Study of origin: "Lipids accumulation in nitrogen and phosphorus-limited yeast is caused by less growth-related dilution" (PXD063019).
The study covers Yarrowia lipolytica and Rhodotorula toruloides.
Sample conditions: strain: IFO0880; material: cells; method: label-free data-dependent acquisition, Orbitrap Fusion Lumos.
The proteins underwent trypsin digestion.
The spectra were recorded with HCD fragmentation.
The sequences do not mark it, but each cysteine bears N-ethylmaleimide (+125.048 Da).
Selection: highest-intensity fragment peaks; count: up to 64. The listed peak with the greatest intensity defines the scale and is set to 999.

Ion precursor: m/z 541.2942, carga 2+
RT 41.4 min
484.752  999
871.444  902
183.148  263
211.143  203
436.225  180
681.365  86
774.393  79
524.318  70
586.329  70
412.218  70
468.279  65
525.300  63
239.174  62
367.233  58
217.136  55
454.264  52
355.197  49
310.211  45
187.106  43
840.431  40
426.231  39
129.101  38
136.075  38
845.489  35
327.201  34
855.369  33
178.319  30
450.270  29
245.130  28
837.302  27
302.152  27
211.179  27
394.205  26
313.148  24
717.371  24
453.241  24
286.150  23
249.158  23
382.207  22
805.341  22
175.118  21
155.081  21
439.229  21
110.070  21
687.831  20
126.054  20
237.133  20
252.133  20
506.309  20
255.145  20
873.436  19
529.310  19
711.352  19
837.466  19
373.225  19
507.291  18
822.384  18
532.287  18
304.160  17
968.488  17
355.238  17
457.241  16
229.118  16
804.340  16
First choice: LPPGMGPASVR (65%); alternatively IPPGMGPASVR (35%)
Mass alone cannot separate the I and L versions.
Assigned peaks (top candidate): PG internal at 155.081 | y1 at 175.118 | a2 at 183.148 | SV internal at 187.106 | b2 at 211.143 | PPG internal at 252.133 | GPAS internal at 313.148 | PASV internal at 355.197 | y9 2+ at 436.225 | y10 2+ at 484.752 | y5 at 529.310 | parent-H2O 2+ at 532.287 | y6 at 586.329 | y7 at 717.371 | y8 at 774.393 | y9 at 871.444 | y10 at 968.488